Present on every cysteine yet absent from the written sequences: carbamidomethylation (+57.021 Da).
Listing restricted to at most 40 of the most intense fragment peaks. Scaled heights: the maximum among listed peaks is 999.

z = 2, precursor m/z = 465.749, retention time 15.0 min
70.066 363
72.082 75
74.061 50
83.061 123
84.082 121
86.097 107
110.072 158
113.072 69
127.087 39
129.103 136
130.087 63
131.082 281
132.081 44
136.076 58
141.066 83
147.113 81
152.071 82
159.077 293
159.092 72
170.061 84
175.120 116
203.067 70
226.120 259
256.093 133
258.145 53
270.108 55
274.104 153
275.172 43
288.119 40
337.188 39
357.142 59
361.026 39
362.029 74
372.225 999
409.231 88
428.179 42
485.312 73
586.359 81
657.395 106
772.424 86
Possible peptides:
1. ASDATIPQK, almost certain
Mods: none
Chemical formula: C39H67N11O15
Calculated monoisotopic mass: 929.4818 Da
Intensity explained: 76%
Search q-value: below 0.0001
Order not fixed by the main ion series: A1-S2
Assignments:
372.225: y3
70.066: Imm-P
159.077: b2
131.082: a2
226.120: PQ internal
274.104: b3
129.103: y1-H2O
256.093: b3-H2O
84.082: Imm-K-NH3
86.097: Imm-L/I
657.395: y6
772.424: y7
141.066: b2-H2O
147.113: y1
586.359: y5
485.312: y4
203.067: SD internal
130.087: y1-NH3
270.108: DAT-H2O internal
258.145: y2-NH3
74.061: Imm-T
275.172: y2
428.179: b5-H2O
288.119: DAT internal

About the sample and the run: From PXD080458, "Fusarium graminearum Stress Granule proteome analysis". Sampled organism(s): Fusarium graminearum. Peptides were generated by digestion with trypsin. The peptides were measured on Q Exactive.